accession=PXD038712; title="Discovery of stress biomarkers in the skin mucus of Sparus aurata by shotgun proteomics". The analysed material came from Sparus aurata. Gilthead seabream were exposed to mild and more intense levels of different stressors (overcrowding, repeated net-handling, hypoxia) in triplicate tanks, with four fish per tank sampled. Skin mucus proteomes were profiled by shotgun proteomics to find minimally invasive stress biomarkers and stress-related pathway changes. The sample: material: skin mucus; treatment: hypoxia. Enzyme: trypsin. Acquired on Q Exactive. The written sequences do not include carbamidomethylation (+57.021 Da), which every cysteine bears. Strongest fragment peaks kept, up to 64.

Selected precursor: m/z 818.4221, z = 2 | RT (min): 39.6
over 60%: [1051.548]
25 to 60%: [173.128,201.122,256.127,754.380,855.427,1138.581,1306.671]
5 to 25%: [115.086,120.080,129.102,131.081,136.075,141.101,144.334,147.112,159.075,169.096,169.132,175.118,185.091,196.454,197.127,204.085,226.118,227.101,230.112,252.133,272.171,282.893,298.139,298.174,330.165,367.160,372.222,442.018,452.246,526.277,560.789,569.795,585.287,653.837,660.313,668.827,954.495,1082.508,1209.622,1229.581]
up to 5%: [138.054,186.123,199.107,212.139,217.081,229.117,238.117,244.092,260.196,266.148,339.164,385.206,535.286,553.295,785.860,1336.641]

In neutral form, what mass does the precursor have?
A neutral mass of 1634.830 Da follows from (m/z − 1.00728) × 2.

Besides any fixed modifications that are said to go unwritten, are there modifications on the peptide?
Modifications to report: none.

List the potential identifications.
TVEPASPVTPEQQPR
Est. probability: 99%

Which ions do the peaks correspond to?
131.08 is int. AS-CO; 141.10 is int. PA-CO; 159.08 is int. AS; 169.10 is int. PA; 169.13 is int. PV-CO; 173.13 is a2; 175.12 is y1; 185.09 is int. SP; 197.13 is int. PV; 199.11 is int. TP; 201.12 is b2; 226.12 is int. QP; 227.10 is int. EP; 229.12 is int. VE; 238.12 is int. PAS-H2O; 256.13 is int. PAS; 272.17 is y2; 298.14 is int. EPA; 298.17 is int. PVT; 330.17 is b3; 385.21 is int. SPVT; 452.25 is int. PASPV; 526.28 is y9^2+; 553.30 is int. PASPVT; 560.79 is y10-H2O^2+; 569.80 is y10^2+; 585.29 is b6; 653.84 is y12^2+; 754.38 is y6; 855.43 is y7; 954.50 is y8; 1051.55 is y9; 1138.58 is y10; 1209.62 is y11; 1306.67 is y12